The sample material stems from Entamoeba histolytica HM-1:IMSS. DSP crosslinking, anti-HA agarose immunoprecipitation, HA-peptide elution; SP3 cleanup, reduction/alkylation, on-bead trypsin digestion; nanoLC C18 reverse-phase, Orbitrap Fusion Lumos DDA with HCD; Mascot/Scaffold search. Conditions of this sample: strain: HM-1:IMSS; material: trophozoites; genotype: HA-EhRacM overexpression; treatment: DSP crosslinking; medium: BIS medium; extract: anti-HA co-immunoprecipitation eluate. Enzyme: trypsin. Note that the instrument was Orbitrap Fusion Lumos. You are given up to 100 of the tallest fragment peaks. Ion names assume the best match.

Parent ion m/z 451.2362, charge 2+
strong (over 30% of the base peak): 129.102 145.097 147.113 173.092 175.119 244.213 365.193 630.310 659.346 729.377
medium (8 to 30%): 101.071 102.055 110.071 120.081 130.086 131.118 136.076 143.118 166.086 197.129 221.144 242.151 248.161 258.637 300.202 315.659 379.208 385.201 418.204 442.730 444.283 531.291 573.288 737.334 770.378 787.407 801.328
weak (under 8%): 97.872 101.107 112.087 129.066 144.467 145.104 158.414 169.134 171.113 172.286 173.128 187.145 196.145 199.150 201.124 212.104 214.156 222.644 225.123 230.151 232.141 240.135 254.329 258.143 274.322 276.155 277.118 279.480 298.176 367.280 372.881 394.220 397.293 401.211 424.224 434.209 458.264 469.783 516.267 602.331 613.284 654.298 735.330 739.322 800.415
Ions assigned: y6 630.310 | a2 145.097 | b2 173.092 | y7 729.377 | y7++ 365.193 | y1 175.119 | Imm-F 120.081 | y6++ 315.659 | Imm-H 110.071 | y5 573.288 | y3 379.208 | y4++ 258.637 | int AV-CO 143.118 | y4 516.267 | Imm-R-NH3 112.087 | y2 232.141 | y8 800.415 | y6-NH3 613.284 | int AV 171.113
Possible identities:
* TAVGGHFGR (99%)
Modified residues: none
Theoretical neutral mass: 900.4566 Da
Error: +1.4 ppm
Share of listed intensity explained: 43%
Backbone bonds with an ion: 8 of 8
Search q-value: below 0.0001
Measured neutral mass: 900.458 Da
Order taken from the database: none